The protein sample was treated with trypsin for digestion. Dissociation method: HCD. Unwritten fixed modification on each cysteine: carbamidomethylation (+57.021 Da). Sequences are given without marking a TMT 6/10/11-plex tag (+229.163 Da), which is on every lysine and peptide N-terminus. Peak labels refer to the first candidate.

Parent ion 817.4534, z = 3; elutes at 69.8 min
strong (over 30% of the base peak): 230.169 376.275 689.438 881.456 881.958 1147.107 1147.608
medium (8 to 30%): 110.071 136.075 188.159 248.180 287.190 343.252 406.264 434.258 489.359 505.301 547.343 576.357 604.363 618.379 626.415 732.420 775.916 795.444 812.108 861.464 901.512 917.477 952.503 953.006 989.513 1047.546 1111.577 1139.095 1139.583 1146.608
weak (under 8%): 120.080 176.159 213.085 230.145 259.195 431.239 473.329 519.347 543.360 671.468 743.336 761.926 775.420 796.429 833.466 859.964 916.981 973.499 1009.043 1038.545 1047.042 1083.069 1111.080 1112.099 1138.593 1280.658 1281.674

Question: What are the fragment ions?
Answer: {"376.275": "y1", "576.357": "y3", "689.438": "y4", "901.512": "y6", "795.444": "y12(2+)", "859.964": "y13(2+)", "916.981": "y14(2+)", "952.503": "y15(2+)", "1009.043": "y16(2+)", "287.190": "b1", "434.258": "b2", "547.343": "b3", "618.379": "b4", "732.420": "b5", "861.464": "b6", "989.513": "b7", "775.420": "b12(2+)", "881.456": "b14(2+)", "259.195": "a1", "406.264": "a2", "519.347": "a3", "833.466": "a6", "120.080": "imm(F)", "136.075": "imm(Y)", "230.169": "cleaved tag", "881.958": "b14(2+) M+1", "917.477": "y14(2+) M+1", "953.006": "y15(2+) M+1"}

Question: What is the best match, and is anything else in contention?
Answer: GFLANEQYGALRPDLAEK, 0.99

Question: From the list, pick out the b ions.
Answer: b1, b2, b3, b4, b5, b6, b7, b12 and b14.

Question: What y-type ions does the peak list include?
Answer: y1, y3, y4, y6, y12, y13, y14, y15 and y16.

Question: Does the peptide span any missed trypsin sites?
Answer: Count: 0.

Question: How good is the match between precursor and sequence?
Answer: Since the calculated m/z is 817.4530, the error works out to +0.5 ppm.